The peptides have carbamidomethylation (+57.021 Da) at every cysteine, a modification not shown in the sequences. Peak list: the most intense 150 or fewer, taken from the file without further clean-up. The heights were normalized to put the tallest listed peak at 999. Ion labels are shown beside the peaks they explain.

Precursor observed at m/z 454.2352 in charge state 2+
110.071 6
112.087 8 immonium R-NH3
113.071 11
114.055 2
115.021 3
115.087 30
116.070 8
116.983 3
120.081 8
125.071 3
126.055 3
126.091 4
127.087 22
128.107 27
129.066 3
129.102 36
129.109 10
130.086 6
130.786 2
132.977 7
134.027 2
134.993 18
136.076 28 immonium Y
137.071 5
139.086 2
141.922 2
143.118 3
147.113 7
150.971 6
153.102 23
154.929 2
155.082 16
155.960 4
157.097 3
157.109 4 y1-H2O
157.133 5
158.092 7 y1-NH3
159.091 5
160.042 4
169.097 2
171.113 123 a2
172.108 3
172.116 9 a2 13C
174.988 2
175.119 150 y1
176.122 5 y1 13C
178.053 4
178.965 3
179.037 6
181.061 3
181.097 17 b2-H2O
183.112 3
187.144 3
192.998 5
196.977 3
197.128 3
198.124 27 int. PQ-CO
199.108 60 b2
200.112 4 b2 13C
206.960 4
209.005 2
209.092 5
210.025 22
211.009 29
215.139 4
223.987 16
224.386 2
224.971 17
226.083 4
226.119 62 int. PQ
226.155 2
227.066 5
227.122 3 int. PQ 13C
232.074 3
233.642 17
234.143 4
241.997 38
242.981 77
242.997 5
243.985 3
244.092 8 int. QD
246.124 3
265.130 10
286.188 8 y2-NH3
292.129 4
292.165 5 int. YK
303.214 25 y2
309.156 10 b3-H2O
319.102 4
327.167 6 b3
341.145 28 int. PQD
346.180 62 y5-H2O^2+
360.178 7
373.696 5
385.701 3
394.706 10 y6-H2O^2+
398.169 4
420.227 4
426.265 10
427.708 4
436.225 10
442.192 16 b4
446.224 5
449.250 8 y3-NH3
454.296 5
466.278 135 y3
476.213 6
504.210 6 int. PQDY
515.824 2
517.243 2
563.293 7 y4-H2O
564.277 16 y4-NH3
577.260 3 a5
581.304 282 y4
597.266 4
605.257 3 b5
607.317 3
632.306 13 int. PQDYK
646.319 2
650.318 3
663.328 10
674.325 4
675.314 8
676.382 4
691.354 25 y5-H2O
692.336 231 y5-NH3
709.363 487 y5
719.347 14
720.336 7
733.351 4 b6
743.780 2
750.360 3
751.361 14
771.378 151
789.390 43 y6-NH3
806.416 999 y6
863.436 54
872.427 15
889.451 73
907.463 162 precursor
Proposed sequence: TPQDYKR (very high)
Mods: none
Elemental formula: C39H62N12O13
Monoisotopic mass: 906.4559 Da
Precursor error: -0.1 ppm
Matched intensity: 75%
Source protein: Acetyl-CoA carboxylase 1 (ACACA, Q13085)
Residues: 1754-1760
Precursor neutral mass: 906.456 Da
Termini: one end was not made by the enzyme
Residues whose order the peaks leave open: none

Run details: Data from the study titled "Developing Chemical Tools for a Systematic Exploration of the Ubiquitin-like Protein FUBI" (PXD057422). Taxon: Homo sapiens. Conditions of this sample: strain: HEK293T; material: cell lysate pulldown; extract: neutravidin affinity pulldown. The protease here was trypsin. The experiment used Orbitrap Exploris 480 as its mass spectrometer. Processing: isotope clusters collapsed and converted to charge 1; other peaks left as measured.